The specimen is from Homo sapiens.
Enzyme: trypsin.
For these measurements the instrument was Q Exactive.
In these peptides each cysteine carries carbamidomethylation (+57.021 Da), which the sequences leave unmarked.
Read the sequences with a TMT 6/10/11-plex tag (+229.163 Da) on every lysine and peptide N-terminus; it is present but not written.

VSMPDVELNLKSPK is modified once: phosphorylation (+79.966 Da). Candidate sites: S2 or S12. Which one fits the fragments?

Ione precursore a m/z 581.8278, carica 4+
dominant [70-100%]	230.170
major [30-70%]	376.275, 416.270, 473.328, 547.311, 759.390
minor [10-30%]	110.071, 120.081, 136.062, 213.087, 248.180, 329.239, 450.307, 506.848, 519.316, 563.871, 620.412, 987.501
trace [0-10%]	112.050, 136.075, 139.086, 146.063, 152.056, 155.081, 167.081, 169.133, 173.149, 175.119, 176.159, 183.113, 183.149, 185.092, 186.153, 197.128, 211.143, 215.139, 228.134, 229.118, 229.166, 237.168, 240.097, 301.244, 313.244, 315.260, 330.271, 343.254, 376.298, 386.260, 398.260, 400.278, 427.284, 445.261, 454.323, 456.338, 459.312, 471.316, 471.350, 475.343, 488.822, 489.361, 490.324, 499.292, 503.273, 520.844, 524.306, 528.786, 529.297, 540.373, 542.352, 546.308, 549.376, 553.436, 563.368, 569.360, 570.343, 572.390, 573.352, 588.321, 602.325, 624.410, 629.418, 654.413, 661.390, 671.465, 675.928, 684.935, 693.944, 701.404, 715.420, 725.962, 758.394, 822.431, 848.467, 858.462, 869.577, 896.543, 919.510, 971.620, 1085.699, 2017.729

S12 is the modified position, so the peptide reads VSMPDVELNLKS(ph)PK. It is S12, and not S2, that fits b2 at 416.270, b3 at 547.311 and b5 at 759.390.

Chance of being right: 99%
Ion assignments: 376.275 is y1 +K | 473.328 is y2 +P | 237.168 is y2++ | 499.292 is y4++ +KS(ph) | 329.239 is b1 +V | 416.270 is b2 +S | 547.311 is b3 +M | 759.390 is b5 +PD | 858.462 is b6 +V | 987.501 is b7 +E | 542.352 is y3-H3PO4 | 450.307 is y4-H3PO4++ | 506.848 is y5-H3PO4++ | 563.871 is y6-H3PO4++ | 620.412 is y7-H3PO4++ | 684.935 is y8-H3PO4++ | 398.260 is b2-H2O | 529.297 is b3-H2O | 301.244 is a1 | 519.316 is a3 | 185.092 is internal PD-CO | 213.087 is internal PD | 228.134 is internal LN | 229.118 is internal VE | 471.350 is internal LK | 230.170 is cleaved tag